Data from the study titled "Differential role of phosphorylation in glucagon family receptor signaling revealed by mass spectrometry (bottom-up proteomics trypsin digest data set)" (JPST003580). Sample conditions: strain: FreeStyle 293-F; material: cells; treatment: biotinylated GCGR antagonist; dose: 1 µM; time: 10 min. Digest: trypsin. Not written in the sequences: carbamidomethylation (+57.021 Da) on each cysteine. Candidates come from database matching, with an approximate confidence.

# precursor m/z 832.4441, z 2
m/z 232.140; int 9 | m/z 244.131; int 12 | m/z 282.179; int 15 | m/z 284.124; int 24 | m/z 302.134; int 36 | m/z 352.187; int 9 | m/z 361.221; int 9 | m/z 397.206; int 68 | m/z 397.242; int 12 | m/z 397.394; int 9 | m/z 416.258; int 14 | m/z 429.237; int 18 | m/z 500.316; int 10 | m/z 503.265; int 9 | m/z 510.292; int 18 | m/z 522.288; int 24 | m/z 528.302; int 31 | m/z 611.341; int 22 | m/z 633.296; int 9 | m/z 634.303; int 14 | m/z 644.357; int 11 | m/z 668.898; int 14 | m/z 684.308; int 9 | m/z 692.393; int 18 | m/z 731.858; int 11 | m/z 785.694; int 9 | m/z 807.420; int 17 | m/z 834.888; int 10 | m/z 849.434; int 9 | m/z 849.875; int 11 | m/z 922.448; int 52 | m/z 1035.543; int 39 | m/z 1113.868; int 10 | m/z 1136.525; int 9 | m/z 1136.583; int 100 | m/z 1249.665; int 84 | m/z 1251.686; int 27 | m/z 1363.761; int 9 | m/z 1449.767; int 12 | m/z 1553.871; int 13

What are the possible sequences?
#1 DVSILTIDDGIFEVK: confident

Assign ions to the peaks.
1136.58 is y10, 1249.67 is y11, 397.21 is b4-H2O, 922.45 is y8, 1035.54 is y9, 302.13 is b3, 528.30 is b5, 284.12 is b3-H2O, 522.29 is y4, 611.34 is b6-H2O, 510.29 is b5-H2O, 692.39 is y6, 807.42 is y7, 1449.77 is y13

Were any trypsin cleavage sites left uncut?
None.

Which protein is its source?
Heat shock 70 kDa protein 1-like (HSPA1L, P34931), residues 208 to 222 (shared; other genes: 1).